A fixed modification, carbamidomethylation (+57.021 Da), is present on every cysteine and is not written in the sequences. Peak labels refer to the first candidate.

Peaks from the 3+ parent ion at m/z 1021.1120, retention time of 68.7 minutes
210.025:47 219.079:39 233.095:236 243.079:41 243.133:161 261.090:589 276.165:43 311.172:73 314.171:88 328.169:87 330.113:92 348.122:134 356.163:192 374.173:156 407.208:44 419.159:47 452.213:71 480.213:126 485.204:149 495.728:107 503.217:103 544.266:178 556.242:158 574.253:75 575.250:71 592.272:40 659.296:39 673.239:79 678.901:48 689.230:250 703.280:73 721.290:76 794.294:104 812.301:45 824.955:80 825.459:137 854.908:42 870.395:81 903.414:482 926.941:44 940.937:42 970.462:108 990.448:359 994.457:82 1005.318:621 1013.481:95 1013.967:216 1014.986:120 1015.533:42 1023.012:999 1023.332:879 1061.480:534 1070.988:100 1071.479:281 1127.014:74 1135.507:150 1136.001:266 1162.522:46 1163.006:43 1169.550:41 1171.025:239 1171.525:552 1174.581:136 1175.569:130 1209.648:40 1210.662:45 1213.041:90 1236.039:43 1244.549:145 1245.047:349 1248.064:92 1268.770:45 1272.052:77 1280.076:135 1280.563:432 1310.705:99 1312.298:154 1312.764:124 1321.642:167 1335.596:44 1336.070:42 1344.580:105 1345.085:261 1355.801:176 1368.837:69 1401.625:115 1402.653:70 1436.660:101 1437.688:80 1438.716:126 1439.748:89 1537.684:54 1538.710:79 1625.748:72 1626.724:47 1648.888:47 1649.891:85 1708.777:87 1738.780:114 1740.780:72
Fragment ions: 261.090 (b2) | 1171.525 (y21^2+i) | 1061.480 (y9) | 903.414 (y7) | 990.448 (y8) | 1245.047 (y22^2+i) | 1136.001 (y20^2+i) | 1345.085 (y24^2+i) | 1171.025 (y21^2) | 233.095 (a2) | 356.163 (b3-H2O) | 544.266 (y4) | 1321.642 (y11) | 556.242 (b5-H2O) | 374.173 (b3) | 1135.507 (y20^2) | 485.204 (b4-H2O) | 1244.549 (y22^2) | 1174.581 (y10) | 1280.076 (y23^2) | 348.122 (internal EAM[+15.9949]) | 1738.780 (y15) | 495.728 (y8^2) | 1344.580 (y24^2) | 503.217 (b4) | 1436.660 (y12) | 1070.988 (y19^2) | 1013.481 (y18^2) | 330.113 (internal EAM[+15.9949]-H2O) | 1248.064 (y23-CH4SO^2) | 314.171 (internal IEA) | 721.290 (b6) | 574.253 (b5) | 1127.014 (y20-NH3^2) | 703.280 (b6-H2O) | 452.213 (y7^2) | 1537.684 (y13) | 419.159 (internal EAM[+15.9949]A) | 1162.522 (y21-NH3^2) | 1335.596 (y24-H2O^2) | 407.208 (y3) | 1236.039 (y22-NH3^2) | 276.165 (y2) | 1336.070 (y24-NH3^2) | 243.079 (b2-H2O) | 659.296 (y5)
What it could be:
* EMIEAM[+15.9949]AEDSSLNSTDFIASPFDHMTR, 0.99
PTMs: oxidation on M6
Elemental formula: C128H197N33O48S3
Calculated mass: 3060.3151 Da
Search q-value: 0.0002
Measured neutral mass: 3060.314 Da

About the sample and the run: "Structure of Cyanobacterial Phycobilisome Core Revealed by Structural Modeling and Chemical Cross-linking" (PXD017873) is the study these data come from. Origin (species): Synechocystis sp. PCC 6803 substr. GT-S. The sample: treatment: BS3 chemical cross-linking. Proteins were cut into peptides with trypsin. Which instrument? Q Exactive HF.